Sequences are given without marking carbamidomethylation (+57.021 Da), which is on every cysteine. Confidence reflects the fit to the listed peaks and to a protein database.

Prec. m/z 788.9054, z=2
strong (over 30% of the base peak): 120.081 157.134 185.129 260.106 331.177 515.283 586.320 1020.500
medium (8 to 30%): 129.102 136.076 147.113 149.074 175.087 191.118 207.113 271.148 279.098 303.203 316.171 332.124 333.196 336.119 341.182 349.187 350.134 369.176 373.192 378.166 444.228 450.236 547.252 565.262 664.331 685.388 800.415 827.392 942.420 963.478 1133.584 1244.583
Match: AIMQLGYDVAPDGVK 0.99
Modifications: none
Elemental formula: C70H113N17O22S
Theoretical neutral mass: 1575.7967 Da
Precursor mass error: -0.3 ppm
Bond coverage: 11 of 14
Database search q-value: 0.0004
Residues whose order the peaks leave open: A1-I2, P11-D12, G13-V14
Peak labels: 157.13: a2 | 185.13: b2 | 515.28: y5 | 260.11: int MQ | 1020.50: y10 | 586.32: y6 | 303.20: y3 | 1133.58: y11 | 147.11: y1 | 685.39: y7 | 136.08: Imm-Y | 800.42: y8 | 369.18: int PDGV | 373.19: int IMQ | 378.17: int YDV | 316.17: b3 | 963.48: y9 | 129.10: y1-18 | 279.10: int YD | 336.12: int GYD | 444.23: b4

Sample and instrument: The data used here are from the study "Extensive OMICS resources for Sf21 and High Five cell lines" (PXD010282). Species in the dataset: Spodoptera frugiperda and Trichoplusia ni. Sample conditions: strain: Sf21; material: cells; extract: tryptic peptides, high pH reversed-phase prefractionated; method: MaxQuant Andromeda peak list, HCD FTMS. Proteins were subjected to digestion with trypsin. Multiply charged fragments may be listed at their singly charged m/z, since the data were charge-deconvoluted.